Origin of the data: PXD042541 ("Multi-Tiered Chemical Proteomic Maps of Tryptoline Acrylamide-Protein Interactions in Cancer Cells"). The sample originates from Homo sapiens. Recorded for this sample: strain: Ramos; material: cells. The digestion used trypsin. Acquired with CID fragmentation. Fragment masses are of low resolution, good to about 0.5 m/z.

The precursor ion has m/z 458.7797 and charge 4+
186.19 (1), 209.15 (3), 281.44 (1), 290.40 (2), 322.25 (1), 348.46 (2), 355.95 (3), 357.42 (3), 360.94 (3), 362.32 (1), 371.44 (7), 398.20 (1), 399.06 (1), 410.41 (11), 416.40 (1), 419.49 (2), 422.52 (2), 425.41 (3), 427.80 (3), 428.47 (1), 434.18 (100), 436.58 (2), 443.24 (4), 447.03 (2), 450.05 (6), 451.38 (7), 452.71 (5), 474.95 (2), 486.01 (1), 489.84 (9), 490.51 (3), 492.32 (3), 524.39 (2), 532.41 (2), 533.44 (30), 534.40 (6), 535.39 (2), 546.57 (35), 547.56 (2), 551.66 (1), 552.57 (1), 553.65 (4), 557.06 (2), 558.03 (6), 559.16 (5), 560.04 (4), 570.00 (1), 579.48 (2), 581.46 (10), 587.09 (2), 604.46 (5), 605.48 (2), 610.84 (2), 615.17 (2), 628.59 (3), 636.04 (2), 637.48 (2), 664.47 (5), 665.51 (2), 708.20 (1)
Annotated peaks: 410.41 (y7+++); 427.80 (b5++); 434.18 (y8+++); 489.84 (y5++); 492.32 (b6++); 533.44 (b2); 534.40 (b2 13C); 546.57 (y6++)
Best match: [TMTpro]-LDAHIEELK[TMTpro]R, 98%
Modified residues: a TMTpro tag on the N-terminus and a TMTpro tag on K9; Calculated monoisotopic mass: 1831.0813 Da; Error: +4.6 ppm; Intensity explained: 58%; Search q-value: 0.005; Protein: Centrosomal protein of 63 kDa (CEP63, Q96MT8); Measured neutral mass: 1831.090 Da; Order not shown by the fragments: L1-D2, E7-R10